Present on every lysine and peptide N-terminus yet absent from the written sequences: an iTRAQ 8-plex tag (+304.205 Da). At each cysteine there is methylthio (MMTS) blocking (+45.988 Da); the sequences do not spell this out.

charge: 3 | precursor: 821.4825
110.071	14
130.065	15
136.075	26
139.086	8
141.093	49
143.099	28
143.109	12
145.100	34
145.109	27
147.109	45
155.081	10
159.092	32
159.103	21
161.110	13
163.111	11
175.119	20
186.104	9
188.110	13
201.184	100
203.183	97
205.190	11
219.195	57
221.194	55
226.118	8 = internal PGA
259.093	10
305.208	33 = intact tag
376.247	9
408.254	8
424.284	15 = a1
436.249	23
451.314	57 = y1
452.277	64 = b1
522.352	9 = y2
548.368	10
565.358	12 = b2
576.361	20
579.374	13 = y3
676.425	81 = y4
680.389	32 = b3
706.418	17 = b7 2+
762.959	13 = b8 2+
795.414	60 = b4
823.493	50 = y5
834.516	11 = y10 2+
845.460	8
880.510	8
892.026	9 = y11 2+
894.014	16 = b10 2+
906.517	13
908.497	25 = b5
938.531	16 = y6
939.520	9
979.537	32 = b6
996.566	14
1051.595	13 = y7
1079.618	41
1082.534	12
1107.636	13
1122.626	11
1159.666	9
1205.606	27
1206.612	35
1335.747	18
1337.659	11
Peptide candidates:
1) FLDDLAKIDFPGAK | 99%
Modifications: only the fixed ones
Error: -3.7 ppm
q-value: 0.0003
Precursor neutral mass: 2461.426 Da
Residues the ladder does not order: none

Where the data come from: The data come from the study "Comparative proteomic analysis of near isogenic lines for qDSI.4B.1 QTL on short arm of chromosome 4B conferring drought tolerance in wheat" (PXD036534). Source species: Triticum aestivum. Flag leaf protein extracted in SDS buffer, chloroform/methanol precipitated, trypsin digested, reduced/alkylated (TCEP/MMTS), iTRAQ 8-plex labelled and pooled; high-pH C18 fractionation into 12 fractions; nanoLC C18 on Q Exactive HF, data-dependent MS/MS. Experimental condition: strain: near-isogenic line pair qDSI.4B.1-8; material: flag leaf; time: 7 days after anthesis; fraction: 8. The protease here was trypsin. Which instrument? Q Exactive HF.